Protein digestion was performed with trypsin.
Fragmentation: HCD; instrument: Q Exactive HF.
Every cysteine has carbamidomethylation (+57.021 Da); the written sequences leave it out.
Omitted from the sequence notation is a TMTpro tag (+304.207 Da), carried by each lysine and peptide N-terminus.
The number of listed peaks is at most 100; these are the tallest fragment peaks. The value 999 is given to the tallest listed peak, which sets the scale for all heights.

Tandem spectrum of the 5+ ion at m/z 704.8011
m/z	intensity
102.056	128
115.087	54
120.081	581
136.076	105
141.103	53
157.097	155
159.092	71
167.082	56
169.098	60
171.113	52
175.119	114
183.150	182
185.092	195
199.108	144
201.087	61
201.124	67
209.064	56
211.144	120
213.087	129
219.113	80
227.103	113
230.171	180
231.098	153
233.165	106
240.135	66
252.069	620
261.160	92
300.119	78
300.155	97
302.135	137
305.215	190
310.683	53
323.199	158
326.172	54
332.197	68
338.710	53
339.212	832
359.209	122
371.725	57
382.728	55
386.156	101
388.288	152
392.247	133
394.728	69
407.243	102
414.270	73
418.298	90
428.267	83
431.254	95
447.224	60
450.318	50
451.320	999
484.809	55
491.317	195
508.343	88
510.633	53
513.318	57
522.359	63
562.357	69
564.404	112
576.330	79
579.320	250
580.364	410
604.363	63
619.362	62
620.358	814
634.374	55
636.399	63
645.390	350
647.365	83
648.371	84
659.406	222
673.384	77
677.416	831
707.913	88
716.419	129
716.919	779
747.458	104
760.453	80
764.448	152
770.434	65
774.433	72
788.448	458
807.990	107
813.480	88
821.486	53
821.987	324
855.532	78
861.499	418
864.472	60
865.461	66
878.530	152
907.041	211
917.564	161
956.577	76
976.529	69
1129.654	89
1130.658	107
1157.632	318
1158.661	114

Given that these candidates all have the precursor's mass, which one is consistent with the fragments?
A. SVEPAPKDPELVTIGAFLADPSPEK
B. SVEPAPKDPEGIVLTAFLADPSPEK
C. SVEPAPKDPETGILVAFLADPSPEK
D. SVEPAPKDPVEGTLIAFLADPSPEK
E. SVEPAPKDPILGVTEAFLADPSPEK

(E)

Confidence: 99%
Fragment matches:
immonium E	102.056
immonium F	120.081
internal PA-CO	141.103
internal GV	157.097
internal PS-H2O	167.082
internal PA	169.098
internal LG	171.113
internal PI-CO	183.150
internal PS	185.092
internal EP-CO	199.108
internal EA	201.087
internal VT	201.124
internal PI	211.144
internal DP	213.087
internal AF	219.113
internal EP	227.103
internal TE	231.098
internal FL-CO	233.165
internal FL	261.160
internal DPS	300.119
internal LAD	300.155
internal TEA	302.135
whole tag	305.215
internal VEP	326.172
internal AFL	332.197
y3(2+)	339.212
y4(2+)	382.728
b1	392.247
y5(2+)	431.254
internal FLAD	447.224
y1	451.320
b2	491.317
y2-H2O	562.357
y2	580.364
b3	620.358
internal PKD	645.390
b7(2+)	659.406
y3	677.416
b8-H2O(2+)	707.913
b8(2+)	716.919
a5	760.453
y4	764.448
b5-H2O	770.434
b5	788.448
b10-NH3(2+)	813.480
b10(2+)	821.987
internal PKDPI	855.532
y5	861.499
b11(2+)	878.530
b12(2+)	907.041
b13(2+)	956.577
y6	976.529